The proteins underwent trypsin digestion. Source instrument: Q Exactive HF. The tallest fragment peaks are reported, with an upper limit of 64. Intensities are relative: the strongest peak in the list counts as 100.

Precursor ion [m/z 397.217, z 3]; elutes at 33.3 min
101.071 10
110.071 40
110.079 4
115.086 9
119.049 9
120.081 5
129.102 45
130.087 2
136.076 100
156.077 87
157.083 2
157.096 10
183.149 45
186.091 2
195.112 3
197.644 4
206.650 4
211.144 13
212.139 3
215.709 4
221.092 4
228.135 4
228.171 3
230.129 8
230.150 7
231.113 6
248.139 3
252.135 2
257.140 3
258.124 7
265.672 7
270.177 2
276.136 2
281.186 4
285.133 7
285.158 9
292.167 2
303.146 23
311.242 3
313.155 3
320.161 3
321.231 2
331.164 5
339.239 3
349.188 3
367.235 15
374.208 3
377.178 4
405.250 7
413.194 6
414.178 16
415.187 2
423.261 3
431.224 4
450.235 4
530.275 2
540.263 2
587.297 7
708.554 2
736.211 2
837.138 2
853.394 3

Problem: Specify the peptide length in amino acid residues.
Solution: Residues: 10.

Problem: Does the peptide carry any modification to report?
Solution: Nope.

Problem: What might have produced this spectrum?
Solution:
- TKPIYGVQFH: 98%

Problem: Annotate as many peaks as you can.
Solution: 101.071: Imm-Q; 110.071: Imm-H; 120.081: Imm-F; 129.102: internal GV-CO; 136.076: Imm-Y; 156.077: y1; 157.096: internal GV; 183.149: internal PI-CO; 211.144: internal PI; 212.139: b2-H2O; 221.092: internal YG; 228.135: internal VQ; 230.150: b2; 248.139: internal QF-CO; 276.136: internal QF; 285.133: y2-H2O; 285.158: internal GVQ; 303.146: y2; 320.161: internal YGV; 339.239: internal KPI; 374.208: internal PIY; 413.194: y3-H2O; 414.178: y3-NH3; 423.261: b4-NH3; 530.275: y4; 587.297: y5

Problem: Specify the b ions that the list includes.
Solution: b2.

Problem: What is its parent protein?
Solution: GMP synthase [glutamine-hydrolyzing] subunit A (guaAA, Q58970), residues 154 to 163.

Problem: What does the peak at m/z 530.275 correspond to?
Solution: m/z 530.275 represents y4, namely the last 4 residues (VQFH), charge 1+.